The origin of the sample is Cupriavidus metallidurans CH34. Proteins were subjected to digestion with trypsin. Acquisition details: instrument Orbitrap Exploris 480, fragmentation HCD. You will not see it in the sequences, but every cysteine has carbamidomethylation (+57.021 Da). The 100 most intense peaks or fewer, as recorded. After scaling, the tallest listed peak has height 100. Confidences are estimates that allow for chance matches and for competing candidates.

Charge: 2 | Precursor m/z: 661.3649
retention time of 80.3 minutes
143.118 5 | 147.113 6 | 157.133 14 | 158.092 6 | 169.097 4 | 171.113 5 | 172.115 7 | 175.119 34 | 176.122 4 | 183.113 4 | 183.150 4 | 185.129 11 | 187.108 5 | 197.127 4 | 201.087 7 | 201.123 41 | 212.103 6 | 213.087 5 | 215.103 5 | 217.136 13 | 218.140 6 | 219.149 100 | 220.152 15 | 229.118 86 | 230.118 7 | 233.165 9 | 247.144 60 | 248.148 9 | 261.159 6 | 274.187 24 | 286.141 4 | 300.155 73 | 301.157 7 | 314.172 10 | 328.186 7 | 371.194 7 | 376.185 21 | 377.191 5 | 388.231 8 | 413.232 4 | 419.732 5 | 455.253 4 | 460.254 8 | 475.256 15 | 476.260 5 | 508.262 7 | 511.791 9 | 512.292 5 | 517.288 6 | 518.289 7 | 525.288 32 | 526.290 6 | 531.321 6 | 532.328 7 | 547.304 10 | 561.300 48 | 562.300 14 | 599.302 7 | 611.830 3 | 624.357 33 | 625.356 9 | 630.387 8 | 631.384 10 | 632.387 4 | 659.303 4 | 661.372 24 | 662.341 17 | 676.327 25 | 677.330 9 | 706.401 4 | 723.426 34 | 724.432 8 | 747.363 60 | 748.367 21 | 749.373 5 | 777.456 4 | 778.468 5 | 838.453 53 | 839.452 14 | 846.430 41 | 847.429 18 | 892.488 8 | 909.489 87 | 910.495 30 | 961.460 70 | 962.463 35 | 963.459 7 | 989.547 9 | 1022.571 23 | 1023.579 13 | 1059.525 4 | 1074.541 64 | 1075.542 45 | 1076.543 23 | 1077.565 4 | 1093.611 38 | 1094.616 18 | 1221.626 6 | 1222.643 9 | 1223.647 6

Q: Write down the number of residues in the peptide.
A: It has 12 residues.

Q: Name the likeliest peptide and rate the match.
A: VEALADVVHNVR
ID confidence: 99%

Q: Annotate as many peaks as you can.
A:
- y8, 909.489
- b2, 229.118
- b3, 300.155
- y7, 838.453
- a2, 201.123
- y10, 1093.611
- y1, 175.119
- y6, 723.426
- y5, 624.357
- y4, 525.288
- y8 isotope, 910.495
- y2, 274.187
- y9, 1022.571
- y10 isotope, 1094.616
- internal AL-CO, 157.133
- y7 isotope, 839.452
- y9 isotope, 1023.579
- internal AL, 185.129
- internal EAL, 314.172
- y10²⁺, 547.304
- y11, 1222.643
- y9²⁺, 511.791
- y5 isotope, 625.356
- y3, 388.231
- y6 isotope, 724.432
- b3 isotope, 301.157
- internal EA, 201.087
- b6, 599.302
- y4-NH3, 508.262
- internal ALAD, 371.194
- y4 isotope, 526.290
- y1-NH3, 158.092
- y11 isotope, 1223.647
- internal DV-CO, 187.108
- internal DV, 215.103
- y7²⁺, 419.732
- y9²⁺ isotope, 512.292
- y8²⁺, 455.253
- y1 isotope, 176.122
- internal ADV, 286.141
- y6-NH3, 706.401
- y11²⁺, 611.830

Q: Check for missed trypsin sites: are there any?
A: It has none.